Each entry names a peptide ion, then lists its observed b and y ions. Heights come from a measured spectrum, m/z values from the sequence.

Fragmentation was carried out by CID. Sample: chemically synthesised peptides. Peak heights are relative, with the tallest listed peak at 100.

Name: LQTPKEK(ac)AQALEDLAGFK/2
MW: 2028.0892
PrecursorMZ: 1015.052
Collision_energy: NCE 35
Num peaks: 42
343.198 1 b(3)+
351.203 6 y(3)+
422.240 5 y(4)+
440.250 1 b(4)+
535.324 17 y(5)+
568.345 2 b(5)+
581.809 1 y(11)++
625.859 2 b(11)++
650.351 12 y(6)+
666.862 2 y(12)++
690.380 2 b(12)++
697.388 6 b(6)+
731.383 1 y(13)++
779.393 13 y(7)+
795.430 24 y(14)++
804.436 1 b(14)++
839.954 2 b(15)++
843.957 100 y(15)++
867.493 8 b(7)+
868.465 5 b(16)++
892.477 9 y(8)+
894.481 58 y(16)++
938.531 8 b(8)+
941.999 5 b(17)++
958.510 2 y(17)++
963.515 21 y(9)+
1066.589 6 b(9)+
1091.573 12 y(10)+
1137.626 6 b(10)+
1162.610 22 y(11)+
1250.710 7 b(11)+
1332.716 23 y(12)+
1379.753 7 b(12)+
1461.758 22 y(13)+
1494.780 15 b(13)+
1589.853 4 y(14)+
1607.864 2 b(14)+
1678.901 6 b(15)+
1686.906 13 y(15)+
1735.922 2 b(16)+
1787.954 4 y(16)+
1882.991 2 b(17)+

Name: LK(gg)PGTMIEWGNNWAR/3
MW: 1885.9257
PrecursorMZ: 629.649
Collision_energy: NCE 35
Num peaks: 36
216.621 1 y(3)++
227.145 7 b(3)++
246.156 13 y(2)+
255.655 2 b(4)++
273.643 2 y(4)++
330.664 3 y(5)++
356.229 41 b(2)+
359.175 6 y(6)++
371.699 10 b(6)++
428.241 16 b(7)++
432.235 19 y(3)+
452.215 68 y(7)++
453.282 13 b(3)+
492.763 36 b(8)++
510.303 4 b(4)+
516.736 21 y(8)++
546.278 13 y(4)+
573.278 38 y(9)++
585.802 45 b(9)++
611.351 100 b(5)+
614.313 64 b(10)++
638.798 8 y(10)++
660.321 25 y(5)+
671.335 13 b(11)++
689.322 5 y(11)++
717.343 78 y(6)+
728.356 27 b(12)++
742.392 31 b(6)+
766.359 77 y(13)++
821.396 44 b(13)++
855.476 21 b(7)+
856.914 30 b(14)++
887.428 7 y(14)++
903.422 44 y(7)+
984.518 30 b(8)+
1032.465 17 y(8)+

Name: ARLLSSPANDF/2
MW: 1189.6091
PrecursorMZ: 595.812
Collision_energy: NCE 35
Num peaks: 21
228.146 4 b(2)+
281.113 12 y(2)+
341.230 4 b(3)+
395.156 7 y(3)+
398.737 15 b(8)++
454.314 33 b(4)+
455.759 11 b(9)++
466.193 3 y(4)+
513.272 100 b(10)++
541.346 48 b(5)+
560.293 6 y(10)++
563.246 67 y(5)+
628.378 80 b(6)+
650.278 23 y(6)+
725.430 2 b(7)+
737.310 15 y(7)+
796.468 23 b(8)+
850.394 3 y(8)+
910.510 30 b(9)+
963.478 7 y(9)+
1025.537 15 b(10)+

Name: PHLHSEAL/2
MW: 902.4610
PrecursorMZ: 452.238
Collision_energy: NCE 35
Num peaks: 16
132.102 2 y(1)+
203.139 11 y(2)+
235.119 16 b(2)+
286.651 2 b(5)++
348.203 3 b(3)+
351.172 27 b(6)++
386.690 100 b(7)++
403.711 8 y(7)++
419.214 7 y(4)+
485.262 14 b(4)+
556.273 6 y(5)+
572.294 3 b(5)+
669.357 9 y(6)+
701.337 13 b(6)+
772.374 11 b(7)+
806.416 2 y(7)+

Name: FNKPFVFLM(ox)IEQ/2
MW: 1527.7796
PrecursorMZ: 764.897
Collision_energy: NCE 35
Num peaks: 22
262.119 5 b(2)+
276.119 7 y(2)+
389.203 12 y(3)+
390.214 18 b(3)+
487.266 3 b(4)+
536.238 20 y(4)+
570.799 5 b(9)++
627.341 4 b(10)++
634.335 21 b(5)+
649.323 31 y(5)+
691.363 21 y(11)++
733.403 100 b(6)+
796.391 47 y(6)+
880.472 32 b(7)+
895.459 13 y(7)+
993.556 38 b(8)+
1042.528 2 y(8)+
1139.581 53 y(9)+
1140.591 38 b(9)+
1253.675 28 b(10)+
1267.676 6 y(10)+
1382.718 28 b(11)+

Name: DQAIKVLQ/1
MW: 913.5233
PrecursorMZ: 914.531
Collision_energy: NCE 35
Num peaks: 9
315.130 22 b(3)+
428.214 26 b(4)+
487.324 17 y(4)+
556.309 8 b(5)+
600.408 8 y(5)+
655.377 88 b(6)+
671.445 11 y(6)+
768.461 100 b(7)+
799.504 24 y(7)+

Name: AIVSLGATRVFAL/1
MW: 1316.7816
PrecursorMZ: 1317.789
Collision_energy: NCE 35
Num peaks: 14
605.377 10 y(5)+
612.372 3 b(7)+
706.425 7 y(6)+
713.419 3 b(8)+
777.462 10 y(7)+
834.483 31 y(8)+
869.520 76 b(9)+
947.567 24 y(9)+
968.589 17 b(10)+
1034.599 17 y(10)+
1115.657 28 b(11)+
1133.668 17 y(11)+
1186.694 100 b(12)+
1246.752 3 y(12)+

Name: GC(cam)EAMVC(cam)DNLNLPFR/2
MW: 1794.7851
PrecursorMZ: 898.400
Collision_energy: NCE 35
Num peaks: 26
347.102 2 b(3)+
418.139 6 b(4)+
419.240 100 y(3)+
437.251 2 y(7)++
532.324 32 y(4)+
549.180 11 b(5)+
646.367 22 y(5)+
648.248 25 b(6)+
689.834 2 y(11)++
725.352 2 y(12)++
759.451 10 y(6)+
789.874 5 y(13)++
808.279 6 b(7)+
873.494 10 y(7)+
923.306 3 b(8)+
988.521 17 y(8)+
1037.349 3 b(9)+
1148.552 66 y(9)+
1150.433 12 b(10)+
1247.620 46 y(10)+
1264.475 14 b(11)+
1377.560 68 b(12)+
1378.661 48 y(11)+
1449.698 6 y(12)+
1578.740 1 y(13)+
1621.681 5 b(14)+

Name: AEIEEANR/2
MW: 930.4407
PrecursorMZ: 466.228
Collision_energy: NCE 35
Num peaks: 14
175.119 2 y(1)+
201.087 41 b(2)+
289.162 7 y(2)+
314.171 17 b(3)+
360.199 15 y(3)+
366.188 100 y(6)++
430.709 6 y(7)++
443.214 18 b(4)+
489.242 25 y(4)+
572.256 8 b(5)+
618.284 55 y(5)+
643.293 5 b(6)+
731.368 70 y(6)+
757.336 4 b(7)+

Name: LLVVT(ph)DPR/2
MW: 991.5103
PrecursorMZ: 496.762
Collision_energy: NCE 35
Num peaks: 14
175.119 5 y(1)+
227.175 26 b(2)+
272.172 100 y(2)+
326.244 11 b(3)+
334.144 1 y(5)++
383.678 11 y(6)++
387.199 4 y(3)+
425.312 7 b(4)+
440.220 4 y(7)++
568.213 7 y(4)+
606.326 1 b(5)+
667.281 21 y(5)+
721.353 75 b(6)+
766.349 51 y(6)+

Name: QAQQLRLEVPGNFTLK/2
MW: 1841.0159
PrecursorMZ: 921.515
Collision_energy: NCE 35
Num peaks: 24
361.245 3 y(3)+
508.313 1 y(4)+
679.377 3 y(6)+
725.405 3 b(6)+
741.397 3 b(13)++
757.938 10 y(13)++
776.430 82 y(7)+
791.920 4 b(14)++
821.967 4 y(14)++
838.489 6 b(7)+
848.462 8 b(15)++
857.486 7 y(15)++
875.499 18 y(8)+
967.532 32 b(8)+
1004.541 4 y(9)+
1066.600 100 b(9)+
1117.625 4 y(10)+
1163.653 1 b(10)+
1220.675 3 b(11)+
1273.726 3 y(11)+
1334.718 6 b(12)+
1481.786 6 b(13)+
1582.834 6 b(14)+
1695.918 3 b(15)+

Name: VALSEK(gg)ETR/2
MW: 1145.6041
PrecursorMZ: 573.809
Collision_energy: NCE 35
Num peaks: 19
171.113 4 b(2)+
175.119 3 y(1)+
276.167 16 y(2)+
284.197 4 b(3)+
371.229 5 b(4)+
388.698 2 y(5)++
405.209 11 y(3)+
432.215 11 y(6)++
488.757 100 y(7)++
500.271 3 b(5)+
524.275 22 y(8)++
647.347 19 y(4)+
742.409 5 b(6)+
776.390 16 y(5)+
863.422 47 y(6)+
871.452 10 b(7)+
972.500 5 b(8)+
976.506 16 y(7)+
1047.543 2 y(8)+

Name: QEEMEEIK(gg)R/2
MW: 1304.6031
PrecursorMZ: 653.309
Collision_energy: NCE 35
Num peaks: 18
258.108 10 b(2)+
387.151 13 b(3)+
394.717 3 y(5)++
417.257 100 y(2)+
460.237 25 y(6)++
518.192 11 b(4)+
524.758 18 y(7)++
530.341 89 y(3)+
566.253 6 b(8)++
589.280 16 y(8)++
647.234 9 b(5)+
659.383 68 y(4)+
776.277 14 b(6)+
788.426 71 y(5)+
889.361 6 b(7)+
919.467 30 y(6)+
1048.509 24 y(7)+
1131.499 17 b(8)+